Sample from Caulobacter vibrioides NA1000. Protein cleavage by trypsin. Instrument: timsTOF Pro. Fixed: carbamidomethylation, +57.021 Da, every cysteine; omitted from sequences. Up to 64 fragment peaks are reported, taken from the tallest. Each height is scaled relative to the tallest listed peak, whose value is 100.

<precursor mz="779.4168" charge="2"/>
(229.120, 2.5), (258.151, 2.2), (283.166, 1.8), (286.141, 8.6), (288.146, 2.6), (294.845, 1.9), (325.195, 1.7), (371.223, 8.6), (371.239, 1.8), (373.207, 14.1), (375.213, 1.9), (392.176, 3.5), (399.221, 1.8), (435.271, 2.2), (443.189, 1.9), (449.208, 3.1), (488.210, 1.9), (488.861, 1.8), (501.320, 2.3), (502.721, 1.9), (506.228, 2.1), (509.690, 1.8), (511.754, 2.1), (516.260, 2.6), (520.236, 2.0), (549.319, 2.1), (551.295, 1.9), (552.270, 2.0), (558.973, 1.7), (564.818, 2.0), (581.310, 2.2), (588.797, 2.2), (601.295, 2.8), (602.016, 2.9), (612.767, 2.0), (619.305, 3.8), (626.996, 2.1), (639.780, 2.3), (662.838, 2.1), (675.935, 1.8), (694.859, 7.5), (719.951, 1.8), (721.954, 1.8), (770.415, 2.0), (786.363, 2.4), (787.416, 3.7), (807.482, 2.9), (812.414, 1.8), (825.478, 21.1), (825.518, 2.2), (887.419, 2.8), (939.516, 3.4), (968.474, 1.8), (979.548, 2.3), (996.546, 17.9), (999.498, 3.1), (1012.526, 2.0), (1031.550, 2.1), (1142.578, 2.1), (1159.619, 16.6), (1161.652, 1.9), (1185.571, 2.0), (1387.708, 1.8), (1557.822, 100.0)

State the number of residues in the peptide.
Peptide length = 14 residues.

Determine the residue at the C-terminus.
Lysine [K].

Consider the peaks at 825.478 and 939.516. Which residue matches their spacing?
The observed gap, 114.038, agrees with the residue mass of asparagine (N), 114.043.

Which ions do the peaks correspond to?
b3 286.141, y3 373.207, int(DIY) 392.176, b4 399.221, b6-H2O 601.295, b6 619.305, precursor-H2O 2+ 770.415, y7-H2O 807.482, y7 825.478, y8 939.516, y9 996.546, y10-NH3 1142.578, y10 1159.619, y12 1387.708, precursor 1557.822

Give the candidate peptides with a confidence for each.
AVDIYGNPNLKPEK, 99%